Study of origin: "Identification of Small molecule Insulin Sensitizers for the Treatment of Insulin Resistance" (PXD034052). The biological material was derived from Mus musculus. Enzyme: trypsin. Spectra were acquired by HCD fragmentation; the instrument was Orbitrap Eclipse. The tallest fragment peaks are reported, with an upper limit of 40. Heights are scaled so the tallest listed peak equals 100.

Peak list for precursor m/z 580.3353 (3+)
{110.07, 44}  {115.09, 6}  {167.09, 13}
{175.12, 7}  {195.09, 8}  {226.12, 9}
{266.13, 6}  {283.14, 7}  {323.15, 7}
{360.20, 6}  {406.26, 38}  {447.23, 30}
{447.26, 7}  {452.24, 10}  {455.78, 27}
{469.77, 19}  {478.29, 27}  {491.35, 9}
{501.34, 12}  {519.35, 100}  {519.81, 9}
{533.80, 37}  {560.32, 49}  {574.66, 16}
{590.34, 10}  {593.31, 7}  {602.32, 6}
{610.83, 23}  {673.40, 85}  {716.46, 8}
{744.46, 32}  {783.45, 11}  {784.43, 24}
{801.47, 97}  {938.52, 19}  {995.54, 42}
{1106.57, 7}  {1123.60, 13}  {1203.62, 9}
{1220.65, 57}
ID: (tmtpro)-TLPQGHQLLSQGR
Certainty: 0.99
Other possibilities: none
PTMs: a TMTpro tag on the N-terminus
Chemical formula: C69[13C]7H128N22[15N]2O22
Calculated monoisotopic mass: 1737.9811 Da
Error: +1.7 ppm
Share of listed intensity explained: 78%
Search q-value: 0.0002
Species: Mus musculus
Observed mass: 1737.984 Da
Ions assigned:
175.12 y1
360.20 y3
447.23 y4
560.32 y5
673.40 y6
995.54 y9
1123.60 y10
1220.65 y11
610.83 y11++
406.26 b1
519.35 b2
744.46 b4
469.77 b6++
533.80 b7++
590.34 b8++
783.45 y7-H2O
784.43 y7-NH3
1106.57 y10-NH3
1203.62 y11-NH3
602.32 y11-NH3++
501.34 b2-H2O
491.35 a2
716.46 a4
574.66 p-NH3+++
167.09 int GH-CO
195.09 int GH
226.12 int PQ
266.13 int HQ
283.14 int PQG
323.15 int QGH
110.07 imm. H